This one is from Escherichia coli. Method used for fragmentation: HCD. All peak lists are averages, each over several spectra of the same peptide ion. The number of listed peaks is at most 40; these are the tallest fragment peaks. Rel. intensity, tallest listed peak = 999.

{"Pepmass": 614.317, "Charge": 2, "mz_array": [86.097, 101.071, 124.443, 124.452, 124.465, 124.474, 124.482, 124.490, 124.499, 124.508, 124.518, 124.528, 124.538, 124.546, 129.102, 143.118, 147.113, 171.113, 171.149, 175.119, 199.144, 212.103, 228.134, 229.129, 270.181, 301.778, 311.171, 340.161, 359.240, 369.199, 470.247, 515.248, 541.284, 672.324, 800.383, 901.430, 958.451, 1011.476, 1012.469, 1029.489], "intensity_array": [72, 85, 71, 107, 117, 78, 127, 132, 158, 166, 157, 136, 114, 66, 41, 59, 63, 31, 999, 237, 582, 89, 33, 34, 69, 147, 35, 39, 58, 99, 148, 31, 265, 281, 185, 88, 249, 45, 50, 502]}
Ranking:
* VVAGTQMATGHR	confident, 99%
Modifications: none | Formula: C50H86N18O16S | Intensity explained: 67% | Bonds covered: 9 of 11 | Protein: Uncharacterized lipoprotein YdcL (ydcL, P64451) | Residues: 147-158
Peak labels: 175.119 y1 +R; 369.199 y3 +GH; 470.247 y4 +T; 541.284 y5 +A; 672.324 y6 +M; 800.383 y7 +Q; 901.430 y8 +T; 958.451 y9 +G; 1029.489 y10 +A; 515.248 y10(2+); 199.144 b2 +VV; 270.181 b3 +A; 1011.476 y10-H2O; 1012.469 y10-NH3; 171.149 a2; 143.118 VA-CO internal; 171.113 VA internal; 228.134 VAG internal; 101.071 immonium Q